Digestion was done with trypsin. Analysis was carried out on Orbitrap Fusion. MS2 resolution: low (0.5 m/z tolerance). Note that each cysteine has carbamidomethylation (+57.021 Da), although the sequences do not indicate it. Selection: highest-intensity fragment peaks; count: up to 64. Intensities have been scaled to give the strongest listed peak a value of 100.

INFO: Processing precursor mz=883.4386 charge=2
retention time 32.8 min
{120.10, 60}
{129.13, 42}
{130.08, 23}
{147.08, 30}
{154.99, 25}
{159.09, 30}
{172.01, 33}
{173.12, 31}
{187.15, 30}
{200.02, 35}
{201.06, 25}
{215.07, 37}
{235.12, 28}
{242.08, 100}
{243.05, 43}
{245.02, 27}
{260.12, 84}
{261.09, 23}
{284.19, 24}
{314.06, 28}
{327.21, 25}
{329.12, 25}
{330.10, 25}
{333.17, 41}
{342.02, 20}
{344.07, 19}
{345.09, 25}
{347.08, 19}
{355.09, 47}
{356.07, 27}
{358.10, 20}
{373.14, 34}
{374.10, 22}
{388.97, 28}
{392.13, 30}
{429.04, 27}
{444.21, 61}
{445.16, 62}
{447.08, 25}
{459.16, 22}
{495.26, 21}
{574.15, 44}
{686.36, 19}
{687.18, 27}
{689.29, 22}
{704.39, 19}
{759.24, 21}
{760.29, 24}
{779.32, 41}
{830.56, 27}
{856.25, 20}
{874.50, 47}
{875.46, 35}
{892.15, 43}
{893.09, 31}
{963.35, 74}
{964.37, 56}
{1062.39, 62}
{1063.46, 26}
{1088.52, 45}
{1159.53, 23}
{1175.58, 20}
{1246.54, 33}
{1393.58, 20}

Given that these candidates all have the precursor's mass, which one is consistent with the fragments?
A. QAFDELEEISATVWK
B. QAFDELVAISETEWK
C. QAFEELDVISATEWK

B: QAFDELVAISETEWK. Matched b and y ions by option: 7 for A, 12 for B and 4 for C.

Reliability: 99%
Peak identities: imm. F at 120.10 | y1-H2O at 129.13 | y1 at 147.08 | imm. W at 159.09 | a2 at 172.01 | b2 at 200.02 | b3-H2O at 329.12 | b3-NH3 at 330.10 | y2 at 333.17 | b3 at 347.08 | b4-NH3 or y3-NH3 at 445.16 | b5-NH3 at 574.15 | b6-H2O at 686.36 | b6-NH3 at 687.18 | b6 at 704.39 | y6 at 779.32 | b8-H2O at 856.25 | precursor-H2O(2+) at 874.50 | y7 at 892.15 | y7 iso1 at 893.09 | y8 at 963.35 | y8 iso1 at 964.37 | y9 at 1062.39 | y9 iso1 at 1063.46 | y10 at 1175.58